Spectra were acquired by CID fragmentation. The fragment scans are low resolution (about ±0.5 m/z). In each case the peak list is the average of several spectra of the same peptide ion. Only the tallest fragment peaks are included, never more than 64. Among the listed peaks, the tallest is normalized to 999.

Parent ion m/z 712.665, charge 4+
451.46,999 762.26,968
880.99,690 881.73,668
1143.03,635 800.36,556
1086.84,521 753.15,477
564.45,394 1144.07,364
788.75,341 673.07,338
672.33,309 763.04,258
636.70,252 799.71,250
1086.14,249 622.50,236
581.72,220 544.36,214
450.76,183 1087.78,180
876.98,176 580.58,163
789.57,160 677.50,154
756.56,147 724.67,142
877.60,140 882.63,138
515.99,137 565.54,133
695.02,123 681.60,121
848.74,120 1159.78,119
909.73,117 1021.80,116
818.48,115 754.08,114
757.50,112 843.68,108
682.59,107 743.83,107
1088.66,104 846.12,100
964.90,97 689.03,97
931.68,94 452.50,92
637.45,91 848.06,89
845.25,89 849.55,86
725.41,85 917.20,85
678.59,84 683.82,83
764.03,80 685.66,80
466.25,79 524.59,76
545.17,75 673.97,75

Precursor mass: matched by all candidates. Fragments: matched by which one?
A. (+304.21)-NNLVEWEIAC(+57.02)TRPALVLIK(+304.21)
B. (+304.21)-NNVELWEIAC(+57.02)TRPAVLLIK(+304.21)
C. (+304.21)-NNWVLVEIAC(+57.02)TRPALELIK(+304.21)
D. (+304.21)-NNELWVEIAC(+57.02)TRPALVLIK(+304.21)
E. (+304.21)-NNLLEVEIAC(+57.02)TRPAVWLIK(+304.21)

Option C, (+304.21)-NNWVLVEIAC(+57.02)TRPALELIK(+304.21). b and y ions matched: 6 for A, 6 for B, 19 for C, 6 for D and 6 for E.

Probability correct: 99%
Assignments: {"451.46": "y1", "564.45": "y2", "677.50": "y3", "673.07": "y9^2", "753.15": "y10^2", "788.75": "y11^2", "845.25": "y12^2", "909.73": "y13^2", "818.48": "b4", "931.68": "b5", "466.25": "b5^2", "1159.78": "b7", "672.33": "b9^2", "880.99": "b12^2", "1021.80": "b15^2", "1086.14": "b16^2", "1143.03": "b17^2", "452.50": "y1 isotope", "565.54": "y2 isotope", "678.59": "y3 isotope"}